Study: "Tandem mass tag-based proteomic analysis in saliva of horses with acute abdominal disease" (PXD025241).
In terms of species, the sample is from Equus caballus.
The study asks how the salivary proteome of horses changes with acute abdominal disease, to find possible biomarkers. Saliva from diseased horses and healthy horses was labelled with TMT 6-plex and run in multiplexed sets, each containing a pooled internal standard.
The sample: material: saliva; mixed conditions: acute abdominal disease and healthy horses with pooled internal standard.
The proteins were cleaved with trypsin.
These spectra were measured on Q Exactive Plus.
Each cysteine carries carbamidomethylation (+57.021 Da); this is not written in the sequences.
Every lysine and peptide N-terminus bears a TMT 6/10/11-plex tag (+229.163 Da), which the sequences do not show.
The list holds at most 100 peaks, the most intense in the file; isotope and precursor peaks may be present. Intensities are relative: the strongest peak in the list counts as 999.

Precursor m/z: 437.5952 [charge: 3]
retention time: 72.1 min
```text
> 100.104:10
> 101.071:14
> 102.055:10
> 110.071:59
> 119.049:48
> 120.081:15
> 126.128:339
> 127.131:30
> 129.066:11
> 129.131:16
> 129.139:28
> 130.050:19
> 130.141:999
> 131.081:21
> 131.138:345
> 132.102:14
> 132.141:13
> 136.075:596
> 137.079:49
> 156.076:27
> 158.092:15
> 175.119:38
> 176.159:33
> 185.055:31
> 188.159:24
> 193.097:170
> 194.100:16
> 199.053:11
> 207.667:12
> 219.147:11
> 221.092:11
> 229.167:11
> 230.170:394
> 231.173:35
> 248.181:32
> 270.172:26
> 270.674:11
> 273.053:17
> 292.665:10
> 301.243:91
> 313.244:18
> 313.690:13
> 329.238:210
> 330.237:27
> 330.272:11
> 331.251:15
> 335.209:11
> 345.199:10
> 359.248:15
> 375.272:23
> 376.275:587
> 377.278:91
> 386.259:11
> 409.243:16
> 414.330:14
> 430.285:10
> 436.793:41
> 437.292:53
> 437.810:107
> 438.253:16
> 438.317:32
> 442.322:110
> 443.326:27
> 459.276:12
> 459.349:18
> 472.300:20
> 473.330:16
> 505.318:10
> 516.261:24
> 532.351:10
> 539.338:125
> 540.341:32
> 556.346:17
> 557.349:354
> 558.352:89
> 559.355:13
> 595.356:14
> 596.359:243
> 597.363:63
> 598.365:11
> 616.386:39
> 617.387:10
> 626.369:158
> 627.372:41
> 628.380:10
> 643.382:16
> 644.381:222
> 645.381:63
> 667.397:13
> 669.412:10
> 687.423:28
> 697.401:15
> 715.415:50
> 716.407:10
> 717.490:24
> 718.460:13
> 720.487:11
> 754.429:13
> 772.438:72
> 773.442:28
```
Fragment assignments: 101.071 [internal AG-CO], 126.128 [tag reporter], 127.131 [tag reporter], 129.066 [internal AG], 129.131 [tag reporter], 129.139 [tag reporter], 130.141 [tag reporter], 131.138 [tag reporter], 132.141 [tag reporter+i], 136.075 [Imm-Y], 137.079 [Imm-Y+i], 193.097 [internal GY-CO], 194.100 [internal GY-CO+i], 221.092 [internal GY], 230.170 [cleaved tag], 231.173 [cleaved tag+i], 270.172 [y2²⁺], 270.674 [y2²⁺+i], 301.243 [a1], 329.238 [b1], 330.237 [b1+i], 359.248 [y1-NH3], 376.275 [y1], 377.278 [y1+i], 414.330 [a2], 442.322 [b2], 443.326 [b2+i], 539.338 [y2], 540.341 [y2+i], 557.349 [b3], 558.352 [b3+i], 559.355 [b3+2i], 596.359 [y3], 597.363 [y3+i], 598.365 [y3+2i], 616.386 [a4], 617.387 [a4+i], 626.369 [b4-H2O], 627.372 [b4-H2O+i], 628.380 [b4-H2O+2i], 644.381 [b4], 645.381 [b4+i], 667.397 [y4], 687.423 [a5], 697.401 [b5-H2O], 715.415 [b5], 754.429 [y5], 772.438 [b6], 773.442 [b6+i]
Candidate: VIDSAGYK, 99%
Error: -0.7 ppm; Cleavages seen: 7 of 7; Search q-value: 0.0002